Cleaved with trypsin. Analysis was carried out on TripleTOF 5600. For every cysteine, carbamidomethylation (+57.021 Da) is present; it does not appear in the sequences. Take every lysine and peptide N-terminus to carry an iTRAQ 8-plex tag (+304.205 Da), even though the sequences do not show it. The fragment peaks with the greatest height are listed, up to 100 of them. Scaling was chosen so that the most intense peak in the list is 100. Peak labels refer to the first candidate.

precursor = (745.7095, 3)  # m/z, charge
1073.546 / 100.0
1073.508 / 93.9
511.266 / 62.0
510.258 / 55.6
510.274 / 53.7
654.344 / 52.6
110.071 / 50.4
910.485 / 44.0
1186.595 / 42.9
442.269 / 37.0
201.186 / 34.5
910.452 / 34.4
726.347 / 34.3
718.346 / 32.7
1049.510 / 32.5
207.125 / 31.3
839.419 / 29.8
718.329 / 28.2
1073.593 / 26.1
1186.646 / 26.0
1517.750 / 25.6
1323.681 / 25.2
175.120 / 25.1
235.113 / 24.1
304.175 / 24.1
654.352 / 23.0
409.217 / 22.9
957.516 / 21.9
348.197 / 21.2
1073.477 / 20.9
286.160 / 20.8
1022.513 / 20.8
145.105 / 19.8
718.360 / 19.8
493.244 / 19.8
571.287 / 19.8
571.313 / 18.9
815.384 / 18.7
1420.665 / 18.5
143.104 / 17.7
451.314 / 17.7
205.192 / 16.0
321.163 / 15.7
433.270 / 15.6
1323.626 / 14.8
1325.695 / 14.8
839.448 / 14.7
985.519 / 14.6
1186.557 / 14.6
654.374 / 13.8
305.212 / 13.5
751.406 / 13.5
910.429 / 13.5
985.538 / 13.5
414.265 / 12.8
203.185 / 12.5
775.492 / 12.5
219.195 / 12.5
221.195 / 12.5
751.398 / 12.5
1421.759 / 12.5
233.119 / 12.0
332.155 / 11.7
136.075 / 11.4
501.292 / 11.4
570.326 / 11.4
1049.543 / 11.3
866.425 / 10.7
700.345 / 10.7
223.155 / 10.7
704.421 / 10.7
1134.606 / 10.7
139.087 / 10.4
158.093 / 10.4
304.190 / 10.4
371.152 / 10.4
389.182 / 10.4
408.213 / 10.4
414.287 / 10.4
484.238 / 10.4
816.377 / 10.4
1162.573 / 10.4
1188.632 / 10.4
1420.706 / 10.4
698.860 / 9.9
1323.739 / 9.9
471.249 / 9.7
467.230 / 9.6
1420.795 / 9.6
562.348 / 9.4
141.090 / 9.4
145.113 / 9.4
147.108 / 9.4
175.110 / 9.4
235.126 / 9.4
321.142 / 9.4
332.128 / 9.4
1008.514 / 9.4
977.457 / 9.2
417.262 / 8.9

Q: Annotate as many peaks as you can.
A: 110.071 is imm(H), 136.075 is imm(Y), 158.093 is y1-NH3, 175.120 is y1, 286.160 is b2++, 305.212 is intact tag, 409.217 is y3, 442.269 is b1, 493.244 is y4-NH3, 510.274 is y4, 511.266 is internal-PHIY, 571.313 is b2, 654.344 is b3-CH4SO, 698.860 is b9++, 700.345 is b3-H2O, 718.346 is b3, 726.347 is y6, 751.398 is b4-CH4SO, 839.419 is y7, 910.452 is y8, 1049.510 is b6, 1073.508 is y9, 1186.595 is y10, 1323.681 is y11, 1420.706 is y12, 1517.750 is y13

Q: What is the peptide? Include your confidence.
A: {"HEM(+15.99)PPHIYAITDTAYR": "almost certain"}

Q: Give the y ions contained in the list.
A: y1, y3, y4, y6, y7, y8, y9, y10, y11, y12 and y13.

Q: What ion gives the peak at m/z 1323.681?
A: The ion observed at m/z 1323.681 is y11. It represents the last 11 residues (HIYAITDTAYR), charge 1+.

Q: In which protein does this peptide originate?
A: Myosin-9 (MYH9, A0ABI7YXZ1), residues 144 to 159.

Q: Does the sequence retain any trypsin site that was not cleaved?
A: No.